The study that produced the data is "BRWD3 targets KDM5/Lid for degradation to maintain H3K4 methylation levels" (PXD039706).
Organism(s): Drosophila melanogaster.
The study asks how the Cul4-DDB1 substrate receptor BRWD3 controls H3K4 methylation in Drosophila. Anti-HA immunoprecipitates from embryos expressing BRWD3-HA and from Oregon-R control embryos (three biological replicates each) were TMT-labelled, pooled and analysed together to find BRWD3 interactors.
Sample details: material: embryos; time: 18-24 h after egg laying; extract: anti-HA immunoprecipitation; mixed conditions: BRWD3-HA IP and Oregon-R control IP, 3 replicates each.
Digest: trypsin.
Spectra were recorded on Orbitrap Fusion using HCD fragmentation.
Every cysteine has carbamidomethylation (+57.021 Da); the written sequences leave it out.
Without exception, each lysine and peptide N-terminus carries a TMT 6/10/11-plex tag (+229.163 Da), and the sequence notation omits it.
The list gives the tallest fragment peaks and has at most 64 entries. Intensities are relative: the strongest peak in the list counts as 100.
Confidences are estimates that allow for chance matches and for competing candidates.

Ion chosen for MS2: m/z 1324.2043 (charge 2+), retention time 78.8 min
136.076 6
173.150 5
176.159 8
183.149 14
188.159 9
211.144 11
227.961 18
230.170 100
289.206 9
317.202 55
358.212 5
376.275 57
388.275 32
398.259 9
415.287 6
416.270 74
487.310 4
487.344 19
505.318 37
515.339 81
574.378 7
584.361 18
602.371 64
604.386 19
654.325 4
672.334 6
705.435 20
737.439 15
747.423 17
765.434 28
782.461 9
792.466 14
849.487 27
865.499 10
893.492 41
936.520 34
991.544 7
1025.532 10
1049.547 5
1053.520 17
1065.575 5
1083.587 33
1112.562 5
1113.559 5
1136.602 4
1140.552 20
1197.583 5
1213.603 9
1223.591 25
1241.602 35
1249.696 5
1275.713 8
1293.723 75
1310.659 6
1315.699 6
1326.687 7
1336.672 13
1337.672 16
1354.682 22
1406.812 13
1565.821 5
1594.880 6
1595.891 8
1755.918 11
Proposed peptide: SVVSYQCSTLPIFSGSTVEK, near certain
Modifications: only the fixed ones
Intensity explained: 91%
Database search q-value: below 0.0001
From protein: ATP synthase subunit gamma, mitochondrial (ATPsyngamma, O01666)
Location: 191-210
Precursor neutral mass: 2646.394 Da
Residues whose order the peaks leave open: P11-I12
Fragment matches:
136.076 6 Imm-Y
173.150 5 ?
176.159 8 ?
183.149 14 int LP-CO
188.159 9 ?
211.144 11 int LP
227.961 18 ?
230.170 100 intact tag
289.206 9 a1
317.202 55 b1
358.212 5 int PIF
376.275 57 y1
388.275 32 a2
398.259 9 b2-H2O
415.287 6 ?
416.270 74 b2
487.310 4 y2-H2O
487.344 19 a3
505.318 37 y2
515.339 81 b3
574.378 7 a4
584.361 18 b4-H2O
602.371 64 b4
604.386 19 y3
654.325 4 ?
672.334 6 ?
705.435 20 y4
737.439 15 a5
747.423 17 b5-H2O
765.434 28 b5
782.461 9 ?
792.466 14 y5
849.487 27 y6
865.499 10 a6
893.492 41 b6
936.520 34 y7
991.544 7 ?
1025.532 10 a7
1049.547 5 ?
1053.520 17 b7
1065.575 5 y8-H2O
1083.587 33 y8
1112.562 5 a8
1113.559 5 a8 isotope
1136.602 4 ?
1140.552 20 b8
1197.583 5 ?
1213.603 9 a9
1223.591 25 b9-H2O
1241.602 35 b9
1249.696 5 ?
1275.713 8 y10-H2O
1293.723 75 y10
1310.659 6 ?
1315.699 6 precursor-NH3++
1326.687 7 a10
1336.672 13 b10-H2O
1337.672 16 b10-H2O isotope
1354.682 22 b10
1406.812 13 y11
1565.821 5 ?
1594.880 6 y13
1595.891 8 y13 isotope
1755.918 11 ?